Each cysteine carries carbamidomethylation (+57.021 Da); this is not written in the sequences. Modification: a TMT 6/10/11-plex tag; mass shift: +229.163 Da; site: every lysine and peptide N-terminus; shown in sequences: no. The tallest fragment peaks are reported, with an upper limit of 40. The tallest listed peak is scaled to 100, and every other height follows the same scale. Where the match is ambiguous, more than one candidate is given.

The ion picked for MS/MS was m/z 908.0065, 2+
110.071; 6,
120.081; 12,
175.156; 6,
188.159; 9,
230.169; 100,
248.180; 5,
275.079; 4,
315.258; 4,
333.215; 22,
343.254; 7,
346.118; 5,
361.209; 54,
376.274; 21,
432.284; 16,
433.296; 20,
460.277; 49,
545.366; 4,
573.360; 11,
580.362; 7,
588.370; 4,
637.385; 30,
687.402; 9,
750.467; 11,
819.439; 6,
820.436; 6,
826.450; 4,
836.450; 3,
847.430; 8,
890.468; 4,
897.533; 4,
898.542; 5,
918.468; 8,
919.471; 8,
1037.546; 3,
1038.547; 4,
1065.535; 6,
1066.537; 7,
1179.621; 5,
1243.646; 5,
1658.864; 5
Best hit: MVINCAFIGFGK (prob. 0.99)
Monoisotopic mass: 1813.9989 Da
Share of listed intensity explained: 85%
Bonds covered: 11 of 11
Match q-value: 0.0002
Ions assigned:
  120.081 imm. F
  230.169 tag ion
  275.079 internal-NC
  333.215 a1
  346.118 internal-NCA
  361.209 b1
  376.274 y1
  432.284 a2
  433.296 y2
  460.277 b2
  545.366 a3
  573.360 b3
  580.362 y3
  637.385 y4
  687.402 b4
  750.467 y5
  819.439 a5
  847.430 b5
  890.468 a6
  897.533 y6
  918.468 b6
  919.471 b6 isotope
  1037.546 a7
  1038.547 a7 isotope
  1065.535 b7
  1066.537 b7 isotope

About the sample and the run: Digestion of the proteins employed trypsin.